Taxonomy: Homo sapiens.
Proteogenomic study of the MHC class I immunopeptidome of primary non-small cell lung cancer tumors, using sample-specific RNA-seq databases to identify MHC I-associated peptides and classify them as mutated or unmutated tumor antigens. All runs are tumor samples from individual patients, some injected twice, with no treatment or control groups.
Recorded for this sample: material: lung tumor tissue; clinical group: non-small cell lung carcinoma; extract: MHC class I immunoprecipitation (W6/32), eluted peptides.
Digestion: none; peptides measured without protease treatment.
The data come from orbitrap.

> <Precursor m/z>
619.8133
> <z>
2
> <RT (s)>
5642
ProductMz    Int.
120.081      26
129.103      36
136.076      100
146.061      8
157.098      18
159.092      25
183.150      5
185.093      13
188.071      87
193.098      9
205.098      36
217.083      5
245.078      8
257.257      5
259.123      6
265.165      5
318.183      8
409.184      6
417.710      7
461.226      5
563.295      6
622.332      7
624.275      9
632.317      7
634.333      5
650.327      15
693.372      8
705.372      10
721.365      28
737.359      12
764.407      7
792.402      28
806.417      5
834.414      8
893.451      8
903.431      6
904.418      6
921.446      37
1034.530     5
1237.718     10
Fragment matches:
ion	m/z
b9	921.446
y1	205.098
b7	721.365
b8	792.402
Imm-W	159.092
a2	157.098
b6	650.327
b2	185.093
y2	318.183
a9	893.451
a7	693.372
a8	764.407
b6-H2O	632.317
a6	622.332
b9-NH3	904.418
b9-H2O	903.431
internal-PLNTH	563.295
internal-HAAE	409.184
internal-PLNTHA	634.333
b9^2	461.226
b10	1034.530
Peptide: SPLNTHAAELW
How sure: 99%
Mods: none | Formula: C56H83N15O17 | Precursor mass error: +2.3 ppm | Protein's organism: Homo sapiens